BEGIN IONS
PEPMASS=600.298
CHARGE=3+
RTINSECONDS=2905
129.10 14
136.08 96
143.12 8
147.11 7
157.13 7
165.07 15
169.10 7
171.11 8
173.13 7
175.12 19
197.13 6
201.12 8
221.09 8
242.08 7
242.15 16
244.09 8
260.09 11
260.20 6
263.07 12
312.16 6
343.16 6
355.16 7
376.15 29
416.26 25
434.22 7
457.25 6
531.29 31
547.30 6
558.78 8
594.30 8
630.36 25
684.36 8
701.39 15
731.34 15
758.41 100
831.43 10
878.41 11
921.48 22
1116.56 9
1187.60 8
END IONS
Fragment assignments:
imm(Y) 136.08
int LG-CO 143.12
int LG 171.11
y1 175.12
int YG 221.09
int QI 242.15
int DQ 244.09
b2 263.07
b3-CH4SO 312.16
int VDQ 343.16
b3 376.15
y3 416.26
y4 531.29
y5 630.36
y6-NH3 684.36
y6 701.39
b7 731.34
y7 758.41
b8 878.41
y8 921.48
Hits:
1. M[+15.9949]DILGANFYGAVDQIR (confidence 99%)
Monoisotopic mass: 1797.8720 Da
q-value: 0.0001
Neutral mass: 1797.872 Da

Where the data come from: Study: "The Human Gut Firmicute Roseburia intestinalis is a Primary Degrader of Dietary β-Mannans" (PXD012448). Organism: Roseburia intestinalis L1-82. Sample conditions: strain: L1-82; genome: PRJNA30005; medium: YCFA with 0.5% glucose; time: mid-exponential phase. Peptides were generated by digestion with trypsin. Acquisition: HCD on Q Exactive.